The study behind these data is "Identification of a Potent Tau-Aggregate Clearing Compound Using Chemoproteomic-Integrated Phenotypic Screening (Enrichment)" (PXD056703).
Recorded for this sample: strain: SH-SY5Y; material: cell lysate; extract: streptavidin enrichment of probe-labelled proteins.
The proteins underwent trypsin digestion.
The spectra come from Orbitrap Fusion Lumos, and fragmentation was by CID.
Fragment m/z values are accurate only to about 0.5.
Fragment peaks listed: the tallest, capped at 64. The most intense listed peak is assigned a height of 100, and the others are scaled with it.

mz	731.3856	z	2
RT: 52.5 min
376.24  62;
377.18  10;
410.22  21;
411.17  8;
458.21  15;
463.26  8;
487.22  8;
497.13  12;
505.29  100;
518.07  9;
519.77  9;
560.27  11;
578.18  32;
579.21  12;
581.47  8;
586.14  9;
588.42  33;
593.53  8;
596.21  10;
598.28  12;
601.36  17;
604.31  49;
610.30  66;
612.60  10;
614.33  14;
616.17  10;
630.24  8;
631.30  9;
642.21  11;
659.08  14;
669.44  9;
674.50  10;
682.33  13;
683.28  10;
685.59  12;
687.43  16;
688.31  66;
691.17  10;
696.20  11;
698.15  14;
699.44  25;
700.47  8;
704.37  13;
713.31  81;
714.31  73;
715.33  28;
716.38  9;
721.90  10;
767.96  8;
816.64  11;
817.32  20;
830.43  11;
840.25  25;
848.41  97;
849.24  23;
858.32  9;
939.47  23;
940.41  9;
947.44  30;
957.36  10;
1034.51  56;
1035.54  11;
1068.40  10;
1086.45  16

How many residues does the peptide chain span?
11 residues.

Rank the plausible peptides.
EIGQSVDEVEK[TMT6plex] (secure, 99%)

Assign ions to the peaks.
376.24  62 [y1];
377.18  10 [y1 iso1];
410.22  21 [b4-H2O];
411.17  8 [none];
458.21  15 [none];
463.26  8 [none];
487.22  8 [y2-H2O or a5];
497.13  12 [b5-H2O];
505.29  100 [y2];
518.07  9 [none];
519.77  9 [none];
560.27  11 [none];
578.18  32 [none];
579.21  12 [none];
581.47  8 [none];
586.14  9 [none];
588.42  33 [none];
593.53  8 [none];
596.21  10 [b6-H2O];
598.28  12 [none];
601.36  17 [none];
604.31  49 [y3];
610.30  66 [y9 2+];
612.60  10 [none];
614.33  14 [b6];
616.17  10 [none];
630.24  8 [none];
631.30  9 [none];
642.21  11 [none];
659.08  14 [none];
669.44  9 [none];
674.50  10 [none];
682.33  13 [none];
683.28  10 [none];
685.59  12 [none];
687.43  16 [none];
688.31  66 [none];
691.17  10 [none];
696.20  11 [none];
698.15  14 [none];
699.44  25 [none];
700.47  8 [none];
704.37  13 [none];
713.31  81 [none];
714.31  73 [none];
715.33  28 [none];
716.38  9 [none];
721.90  10 [none];
767.96  8 [none];
816.64  11 [none];
817.32  20 [none];
830.43  11 [none];
840.25  25 [b8-H2O];
848.41  97 [y5];
849.24  23 [y5 iso1];
858.32  9 [b8];
939.47  23 [b9-H2O];
940.41  9 [none];
947.44  30 [y6];
957.36  10 [b9];
1034.51  56 [y7];
1035.54  11 [y7 iso1];
1068.40  10 [b10-H2O];
1086.45  16 [b10]

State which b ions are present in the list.
b6, b8, b9 and b10.